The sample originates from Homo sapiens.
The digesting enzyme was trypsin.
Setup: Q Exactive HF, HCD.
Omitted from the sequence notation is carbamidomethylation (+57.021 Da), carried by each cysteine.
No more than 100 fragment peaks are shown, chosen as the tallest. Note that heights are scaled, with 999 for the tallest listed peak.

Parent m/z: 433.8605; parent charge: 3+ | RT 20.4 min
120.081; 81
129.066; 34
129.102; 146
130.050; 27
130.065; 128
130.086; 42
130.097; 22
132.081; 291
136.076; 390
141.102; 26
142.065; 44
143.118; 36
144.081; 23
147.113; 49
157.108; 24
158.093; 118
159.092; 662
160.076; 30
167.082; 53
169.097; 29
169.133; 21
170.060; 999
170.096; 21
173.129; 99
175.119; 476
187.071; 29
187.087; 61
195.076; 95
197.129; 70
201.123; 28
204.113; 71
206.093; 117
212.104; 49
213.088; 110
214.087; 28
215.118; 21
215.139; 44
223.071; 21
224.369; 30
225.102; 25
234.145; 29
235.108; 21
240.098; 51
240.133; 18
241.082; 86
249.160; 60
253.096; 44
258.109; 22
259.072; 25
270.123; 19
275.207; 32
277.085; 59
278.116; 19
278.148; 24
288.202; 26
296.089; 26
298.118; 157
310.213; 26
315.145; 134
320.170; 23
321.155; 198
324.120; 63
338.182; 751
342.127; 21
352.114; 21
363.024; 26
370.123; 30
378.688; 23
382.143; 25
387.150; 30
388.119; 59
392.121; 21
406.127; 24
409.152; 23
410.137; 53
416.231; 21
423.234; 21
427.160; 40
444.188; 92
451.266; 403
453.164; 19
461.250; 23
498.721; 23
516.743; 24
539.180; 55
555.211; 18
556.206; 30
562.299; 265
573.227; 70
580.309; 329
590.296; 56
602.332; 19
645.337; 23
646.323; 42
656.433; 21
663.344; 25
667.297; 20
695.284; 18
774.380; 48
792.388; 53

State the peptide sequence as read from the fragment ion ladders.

With m/z 433.8605 and charge 3+, the precursor has a neutral mass of 1298.560 Da.

y fragments, read from the C-terminus, starting with one water and one proton (19.018):
y1 175.119: +156.101 = R
y2 338.182: +163.063 = Y
y3 451.266: +113.084 = L/I
y4 580.309: +129.043 = E
Last y -> MH+ (whole peptide): 719.26 = an open gap

Here is the b series, read from the N-terminus and starting from a proton (1.007):
b2 315.145: +314.138 = possibly Q + W
b3 444.188: +129.043 = E
b4 573.227: +129.039 = E

Joining the ladders at b 573.227 and y 580.309: 147.04 = M(+15.99)

Together the steps give {314.138}EEM[+15.9949]ELYR, with each open stretch written as its mass. Each L may be isoleucine.

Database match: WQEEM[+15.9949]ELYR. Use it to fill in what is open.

314.138 Da is WQ, whose residues add up to 314.138.
Whole peptide: calculated 1298.560 Da, measured 1298.560.

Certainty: confident
Fragment assignments: 136.076 = Y immonium, 157.108 = y1-H2O, 158.093 = y1-NH3, 159.092 = W immonium, 175.119 = y1, 240.098 = internal QE-H2O, 258.109 = internal QE, 277.085 = internal EM[+15.9949], 298.118 = b2-NH3, 315.145 = b2, 320.170 = y2-H2O, 321.155 = y2-NH3, 338.182 = y2, 387.150 = internal QEE, 388.119 = internal EEM[+15.9949]-H2O, 406.127 = internal EEM[+15.9949], 427.160 = b3-NH3, 444.188 = b3, 451.266 = y3, 556.206 = b4-NH3, 562.299 = y4-H2O, 573.227 = b4, 580.309 = y4, 663.344 = y5-CH4SO, 792.388 = y6-CH4SO